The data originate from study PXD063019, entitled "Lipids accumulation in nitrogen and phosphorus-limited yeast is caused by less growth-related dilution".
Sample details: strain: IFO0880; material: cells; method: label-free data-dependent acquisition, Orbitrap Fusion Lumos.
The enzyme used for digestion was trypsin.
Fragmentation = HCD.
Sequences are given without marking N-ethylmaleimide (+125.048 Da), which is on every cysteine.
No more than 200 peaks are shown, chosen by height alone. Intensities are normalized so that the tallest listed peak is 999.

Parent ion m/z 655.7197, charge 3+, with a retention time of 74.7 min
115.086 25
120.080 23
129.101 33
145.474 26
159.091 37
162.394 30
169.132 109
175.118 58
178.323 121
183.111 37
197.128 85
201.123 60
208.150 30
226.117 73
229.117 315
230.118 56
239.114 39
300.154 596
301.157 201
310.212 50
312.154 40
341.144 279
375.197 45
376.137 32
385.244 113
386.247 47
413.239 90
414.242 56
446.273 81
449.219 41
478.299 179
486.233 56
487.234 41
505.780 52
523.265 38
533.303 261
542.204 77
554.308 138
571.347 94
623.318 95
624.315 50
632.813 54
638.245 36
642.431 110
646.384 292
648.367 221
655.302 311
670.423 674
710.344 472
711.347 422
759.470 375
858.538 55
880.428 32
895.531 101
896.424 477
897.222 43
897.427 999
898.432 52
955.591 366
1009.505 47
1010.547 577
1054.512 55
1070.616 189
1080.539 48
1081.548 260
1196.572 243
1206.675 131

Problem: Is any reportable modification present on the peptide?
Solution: Negative.

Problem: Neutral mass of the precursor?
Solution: 1964.137 Da [(m/z − 1.00728) × 3].

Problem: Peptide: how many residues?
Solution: Number of residues: 18.

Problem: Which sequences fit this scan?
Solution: {"SRLTIVPQDPVILSGTLR": 0.98}

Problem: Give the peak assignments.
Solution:
- int. VP-CO, 169.132
- y1, 175.118
- int. LS-H2O, 183.111
- int. VP, 197.128
- int. LS, 201.123
- int. PQ, 226.117
- int. IVP, 310.212
- int. DPV, 312.154
- int. PQD, 341.144
- y4, 446.273
- y9 2+, 478.299
- b9 2+, 505.780
- y5, 533.303
- b10 2+, 554.308
- b5, 571.347
- a6, 642.431
- y6, 646.384
- y12 2+, 648.367
- b6, 670.423
- y7, 759.470
- y8, 858.538
- b8, 895.531
- y9, 955.591
- b9, 1010.547
- y10, 1070.616
- b11, 1206.675

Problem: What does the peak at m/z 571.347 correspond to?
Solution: That's b5 at m/z 571.347, in other words the first 5 residues (SRLTI), charge 1+.